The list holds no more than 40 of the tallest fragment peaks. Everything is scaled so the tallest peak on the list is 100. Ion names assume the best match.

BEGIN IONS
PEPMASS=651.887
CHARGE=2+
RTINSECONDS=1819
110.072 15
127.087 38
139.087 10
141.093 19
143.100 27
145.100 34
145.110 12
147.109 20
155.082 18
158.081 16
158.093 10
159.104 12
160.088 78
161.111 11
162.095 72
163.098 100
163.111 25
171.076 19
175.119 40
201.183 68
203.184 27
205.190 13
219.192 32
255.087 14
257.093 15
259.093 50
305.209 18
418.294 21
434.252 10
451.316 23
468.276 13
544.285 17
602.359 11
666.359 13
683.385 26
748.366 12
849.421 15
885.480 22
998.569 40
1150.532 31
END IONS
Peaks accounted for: 158.093 y1-17; 175.119 y1; 418.294 b1; 666.359 y6-17; 683.385 y6; 885.480 y8
Rank 1: [+304.2054]-LTTPPVNTR
Chance of being right: 90%
Formula: C50[13C]7H99N16[15N]O17 | Explained intensity: 12% | Bond coverage: 3 of 8 | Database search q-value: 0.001 | Taxon: Homo sapiens | Neutral mass: 1301.759 Da | Order taken from the database: P4-T8

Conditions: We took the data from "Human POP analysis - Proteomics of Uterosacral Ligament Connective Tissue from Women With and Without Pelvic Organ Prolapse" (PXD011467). Sampled organism(s): Homo sapiens. Sample conditions: material: uterosacral ligament connective tissue. Proteins were digested with trypsin. Recorded on Q Exactive.